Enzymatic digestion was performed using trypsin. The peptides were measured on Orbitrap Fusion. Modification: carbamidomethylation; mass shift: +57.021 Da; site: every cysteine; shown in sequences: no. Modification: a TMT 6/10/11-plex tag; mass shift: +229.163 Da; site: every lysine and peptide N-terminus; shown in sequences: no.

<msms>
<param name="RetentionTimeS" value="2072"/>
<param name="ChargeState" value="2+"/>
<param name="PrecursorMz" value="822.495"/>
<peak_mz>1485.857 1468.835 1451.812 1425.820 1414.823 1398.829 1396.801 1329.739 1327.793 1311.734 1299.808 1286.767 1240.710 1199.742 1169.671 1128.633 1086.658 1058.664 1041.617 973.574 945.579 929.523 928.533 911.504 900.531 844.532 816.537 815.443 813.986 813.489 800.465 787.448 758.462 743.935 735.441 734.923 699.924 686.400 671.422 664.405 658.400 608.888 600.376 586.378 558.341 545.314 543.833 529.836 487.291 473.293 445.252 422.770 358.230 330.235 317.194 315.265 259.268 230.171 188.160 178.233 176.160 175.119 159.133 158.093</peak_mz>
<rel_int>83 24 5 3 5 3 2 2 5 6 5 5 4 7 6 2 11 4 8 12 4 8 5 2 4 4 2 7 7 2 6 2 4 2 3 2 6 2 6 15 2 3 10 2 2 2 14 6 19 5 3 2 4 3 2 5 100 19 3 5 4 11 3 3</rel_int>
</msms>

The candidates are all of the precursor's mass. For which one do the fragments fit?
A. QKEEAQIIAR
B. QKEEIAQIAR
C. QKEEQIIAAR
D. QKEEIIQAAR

D fits best.

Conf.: very strong, 99%
Ions assigned: 158.093 [y1-NH3], 175.119 [y1], 230.171 [tag ion], 317.194 [y3], 330.235 [a1], 358.230 [b1], 445.252 [y4], 543.833 [b5²⁺], 558.341 [y5], 600.376 [b6²⁺], 664.405 [b7²⁺], 671.422 [y6], 699.924 [b8²⁺], 735.441 [b9²⁺], 800.465 [y7], 813.489 [p-H2O²⁺], 813.986 [p-NH3²⁺], 816.537 [a3], 844.532 [b3], 911.504 [y8-H2O], 945.579 [a4], 973.574 [b4], 1058.664 [a5], 1086.658 [b5], 1199.742 [b6], 1286.767 [y9], 1299.808 [a7], 1327.793 [b7], 1398.829 [b8]